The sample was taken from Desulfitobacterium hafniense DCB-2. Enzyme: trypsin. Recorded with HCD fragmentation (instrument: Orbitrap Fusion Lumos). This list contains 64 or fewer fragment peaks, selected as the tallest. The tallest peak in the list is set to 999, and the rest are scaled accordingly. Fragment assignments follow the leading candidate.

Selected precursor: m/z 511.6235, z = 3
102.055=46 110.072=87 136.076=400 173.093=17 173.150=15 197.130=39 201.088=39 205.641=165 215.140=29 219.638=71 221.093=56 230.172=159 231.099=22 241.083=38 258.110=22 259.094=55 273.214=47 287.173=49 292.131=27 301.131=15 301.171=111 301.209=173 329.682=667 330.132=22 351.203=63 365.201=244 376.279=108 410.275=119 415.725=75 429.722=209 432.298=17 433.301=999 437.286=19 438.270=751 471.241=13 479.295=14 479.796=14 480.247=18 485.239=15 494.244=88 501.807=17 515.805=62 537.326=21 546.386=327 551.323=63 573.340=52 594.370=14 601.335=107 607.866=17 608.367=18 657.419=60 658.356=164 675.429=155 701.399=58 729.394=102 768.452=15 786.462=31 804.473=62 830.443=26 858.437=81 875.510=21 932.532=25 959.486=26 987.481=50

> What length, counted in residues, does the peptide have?
Residue count: 10.

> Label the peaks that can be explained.
y1 +K(tmt)	376.279
y2 +G	433.301
y3 +I	546.386
y4 +E	675.429
y5 +E	804.473
y6 +A	875.510
y7 +G	932.532
b1 +(tmt)-A	301.209
b2 +H	438.270
b2++	219.638
b3 +Y	601.335
b3++	301.171
b4 +G	658.356
b4++	329.682
b5 +A	729.394
b5++	365.201
b6 +E	858.437
b6++	429.722
b7 +E	987.481
b7++	494.244
y4-H2O	657.419
y5-H2O	786.462
b7-H2O++	485.239
a1	273.214
a2	410.275
a3	573.340
a5	701.399
a6	830.443
a7	959.486
internal-AE-CO	173.093
internal-AE	201.088
internal-YG	221.093
internal-EE-CO	231.099
internal-EE-H2O	241.083
internal-GAE	258.110
internal-EE	259.094
internal-YGA	292.131
internal-HY	301.131
internal-AEE	330.132
imm(E)	102.055
imm(H)	110.072
imm(Y)	136.076
cleaved tag	230.172

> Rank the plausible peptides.
(tmt)-AHYGAEEIGK(tmt)
Posterior probability: 0.99

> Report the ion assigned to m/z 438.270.
The m/z 438.270 peak is b2, meaning the first 2 residues (AH), charge 1+.